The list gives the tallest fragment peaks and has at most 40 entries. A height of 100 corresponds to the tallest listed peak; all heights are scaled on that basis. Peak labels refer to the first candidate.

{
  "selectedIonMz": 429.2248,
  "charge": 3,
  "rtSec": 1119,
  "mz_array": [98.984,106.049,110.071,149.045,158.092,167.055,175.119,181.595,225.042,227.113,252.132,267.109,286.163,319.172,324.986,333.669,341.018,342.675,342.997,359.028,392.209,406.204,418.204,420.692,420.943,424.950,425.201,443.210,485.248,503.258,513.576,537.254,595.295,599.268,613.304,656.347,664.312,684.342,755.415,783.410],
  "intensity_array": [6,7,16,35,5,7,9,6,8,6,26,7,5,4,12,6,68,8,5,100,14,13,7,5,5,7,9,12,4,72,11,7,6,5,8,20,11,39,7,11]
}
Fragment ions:
ion	m/z
y1 +R	175.119
y3 +SG	319.172
y4 +S	406.204
y5 +P	503.258
y5++	252.132
b7	613.304
b8 +A	684.342
b8++	342.675
b9 +V	783.410
b9++	392.209
y1-NH3	158.092
y5-H2O	485.248
b2-NH3	227.113
b7-H2O	595.295
b8-H2O++	333.669
a8	656.347
a9	755.415
Candidate peptides:
  SRPAGGSAVPSSGR (prob. 90%)
Modifications: none
Error: -0.7 ppm
Explained intensity: 42%
Backbone bonds with an ion: 6 of 13
Protein: Tensin-1 (TNS1, Q9HBL0)
Position in protein: 590-603
Neutral mass: 1284.653 Da

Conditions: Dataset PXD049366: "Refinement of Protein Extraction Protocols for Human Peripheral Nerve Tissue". Organism of origin: Homo sapiens. Sample details: material: sural nerve tissue, fresh frozen; extract: RIPA buffer then 8 M urea, Bullet Blender; dose: 10000 µg tissue. Digestion protease: trypsin. Fragmentation: HCD; instrument: Orbitrap Eclipse.